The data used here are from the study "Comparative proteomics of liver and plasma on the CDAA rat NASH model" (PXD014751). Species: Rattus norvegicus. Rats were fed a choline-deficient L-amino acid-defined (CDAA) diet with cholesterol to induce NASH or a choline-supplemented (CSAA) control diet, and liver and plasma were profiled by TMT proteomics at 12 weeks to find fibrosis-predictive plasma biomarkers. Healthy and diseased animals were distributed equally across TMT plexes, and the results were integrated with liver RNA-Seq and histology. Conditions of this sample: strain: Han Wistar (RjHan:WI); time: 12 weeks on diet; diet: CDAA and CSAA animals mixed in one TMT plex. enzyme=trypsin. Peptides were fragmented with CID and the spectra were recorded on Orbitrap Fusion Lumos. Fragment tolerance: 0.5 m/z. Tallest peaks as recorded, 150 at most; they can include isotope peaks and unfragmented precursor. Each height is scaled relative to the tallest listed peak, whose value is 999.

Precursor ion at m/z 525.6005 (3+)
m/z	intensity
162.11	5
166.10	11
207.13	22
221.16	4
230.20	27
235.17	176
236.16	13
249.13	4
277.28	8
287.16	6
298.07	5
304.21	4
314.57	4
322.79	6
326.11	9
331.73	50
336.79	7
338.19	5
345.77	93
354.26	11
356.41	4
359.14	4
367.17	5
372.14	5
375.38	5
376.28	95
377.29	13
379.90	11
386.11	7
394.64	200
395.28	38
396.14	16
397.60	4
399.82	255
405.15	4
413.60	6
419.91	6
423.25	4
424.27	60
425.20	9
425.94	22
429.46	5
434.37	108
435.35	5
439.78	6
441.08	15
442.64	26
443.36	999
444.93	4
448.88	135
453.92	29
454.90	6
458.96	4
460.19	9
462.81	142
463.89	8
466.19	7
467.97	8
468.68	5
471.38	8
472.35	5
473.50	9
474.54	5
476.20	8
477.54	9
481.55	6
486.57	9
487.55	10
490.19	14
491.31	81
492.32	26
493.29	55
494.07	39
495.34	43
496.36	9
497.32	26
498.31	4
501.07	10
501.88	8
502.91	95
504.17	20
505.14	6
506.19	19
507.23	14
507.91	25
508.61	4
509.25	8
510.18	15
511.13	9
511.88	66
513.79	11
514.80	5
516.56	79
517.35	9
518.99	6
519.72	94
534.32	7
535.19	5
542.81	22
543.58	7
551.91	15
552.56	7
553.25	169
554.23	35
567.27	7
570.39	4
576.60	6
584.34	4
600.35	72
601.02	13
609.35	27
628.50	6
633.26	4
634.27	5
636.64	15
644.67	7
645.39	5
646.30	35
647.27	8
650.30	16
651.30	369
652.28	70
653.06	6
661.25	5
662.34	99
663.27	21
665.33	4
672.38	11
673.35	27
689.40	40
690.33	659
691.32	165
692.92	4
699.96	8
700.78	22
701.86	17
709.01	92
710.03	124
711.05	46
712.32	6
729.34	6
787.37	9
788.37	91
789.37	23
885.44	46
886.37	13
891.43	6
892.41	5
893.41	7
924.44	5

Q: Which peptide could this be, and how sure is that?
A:
- [TMT6plex]-GHEHPHC[Carbamidomethyl]DK[TMT6plex] | very high

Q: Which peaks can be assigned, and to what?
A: 376.28 y1 | 491.31 y2 | 651.30 y3 | 788.37 y4 | 885.44 y5 | 443.36 y5^2+ | 511.88 y6^2+ | 424.27 b2 | 553.25 b3 | 690.33 b4 | 345.77 b4^2+ | 462.81 b6^2+ | 542.81 b7^2+ | 600.35 b8^2+ | 434.37 y5-18^2+ | 502.91 y6-18^2+ | 662.34 a4 | 394.64 y4^2+ or b5^2+ | 519.72 parent-18^3+ | 377.29 y1 isotope | 425.20 b2 isotope | 492.32 y2 isotope | 554.23 b3 isotope | 652.28 y3 isotope | 691.32 b4 isotope | 789.37 y4 isotope | 886.37 y5 isotope